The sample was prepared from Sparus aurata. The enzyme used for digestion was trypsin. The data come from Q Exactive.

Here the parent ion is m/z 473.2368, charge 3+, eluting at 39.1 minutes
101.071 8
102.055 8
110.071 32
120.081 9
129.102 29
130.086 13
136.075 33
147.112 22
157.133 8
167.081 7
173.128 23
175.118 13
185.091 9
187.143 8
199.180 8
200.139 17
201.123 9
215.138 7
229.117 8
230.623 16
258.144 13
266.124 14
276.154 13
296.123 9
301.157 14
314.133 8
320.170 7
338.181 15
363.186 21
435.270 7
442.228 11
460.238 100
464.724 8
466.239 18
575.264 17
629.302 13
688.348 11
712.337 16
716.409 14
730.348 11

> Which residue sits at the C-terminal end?
K = lysine.

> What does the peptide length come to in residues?
12 residues long.

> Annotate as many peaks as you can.
147.112 y1, 276.154 y2, 363.186 y3, 460.238 y4, 230.623 y4(2+), 575.264 y5, 688.348 y6, 201.123 b2, 338.181 b3, 466.239 b4, 629.302 b5, 730.348 b6, 129.102 y1-18, 130.086 y1-17, 258.144 y2-18, 442.228 y4-18, 320.170 b3-18, 712.337 b6-18, 173.128 a2, 167.081 int PS-18, 185.091 int PS, 187.143 int TL-28, 215.138 int TL, 229.117 int LD, 266.124 int HQ, 296.123 int PSE-18, 314.133 int PSE, 101.071 Imm-Q, 102.055 Imm-E, 110.071 Imm-H, 136.075 Imm-Y

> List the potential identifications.
SLHQYTLDPSEK, 99%

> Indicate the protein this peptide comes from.
Coatomer subunit gamma (COPG2, A0A671Z1E9), residues 561 to 572.

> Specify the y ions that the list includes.
y1, y2, y3, y4, y5 and y6.

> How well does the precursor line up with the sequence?
The calculated value is m/z 473.2368, and the resulting error is 0.0 ppm.

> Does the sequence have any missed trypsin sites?
Missed cleavages: none.